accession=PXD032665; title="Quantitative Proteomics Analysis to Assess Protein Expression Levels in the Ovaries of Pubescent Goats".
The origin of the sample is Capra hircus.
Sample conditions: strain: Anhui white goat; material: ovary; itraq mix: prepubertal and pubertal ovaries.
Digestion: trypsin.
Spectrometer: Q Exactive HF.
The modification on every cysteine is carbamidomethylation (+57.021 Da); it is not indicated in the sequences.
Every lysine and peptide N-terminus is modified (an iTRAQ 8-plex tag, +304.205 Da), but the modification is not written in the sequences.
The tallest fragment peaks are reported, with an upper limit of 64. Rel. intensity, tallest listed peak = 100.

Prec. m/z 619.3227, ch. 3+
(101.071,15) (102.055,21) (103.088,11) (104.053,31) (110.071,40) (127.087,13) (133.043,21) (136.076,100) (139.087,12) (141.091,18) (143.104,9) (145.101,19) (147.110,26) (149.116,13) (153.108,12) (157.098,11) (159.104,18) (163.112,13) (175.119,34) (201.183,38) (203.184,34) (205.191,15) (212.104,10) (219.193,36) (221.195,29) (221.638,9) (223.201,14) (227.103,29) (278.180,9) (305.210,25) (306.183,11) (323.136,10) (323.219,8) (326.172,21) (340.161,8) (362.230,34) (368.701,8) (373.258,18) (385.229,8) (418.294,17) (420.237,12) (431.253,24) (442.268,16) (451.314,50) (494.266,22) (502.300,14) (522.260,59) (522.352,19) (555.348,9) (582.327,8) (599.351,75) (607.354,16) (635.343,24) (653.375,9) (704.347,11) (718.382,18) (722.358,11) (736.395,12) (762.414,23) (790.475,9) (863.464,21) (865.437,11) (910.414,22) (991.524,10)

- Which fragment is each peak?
  175.12 y1; 373.26 y3; 502.30 y4; 599.35 y5; 762.41 y6; 863.46 y7; 991.52 y8; 362.23 b1; 522.26 b2; 635.34 b3; 736.40 b4; 865.44 b5; 582.33 y5-NH3; 718.38 b4-H2O; 494.27 a2; 607.35 a3; 326.17 int PEV; 101.07 imm(Q); 102.06 imm(E); 133.04 imm(C(cam)); 136.08 imm(Y); 305.21 tag ion

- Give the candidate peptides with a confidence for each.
  GCLTEQTYPEVVR
Reliability: very strong, 99%

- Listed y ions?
  y1, y3, y4, y5, y6, y7 and y8.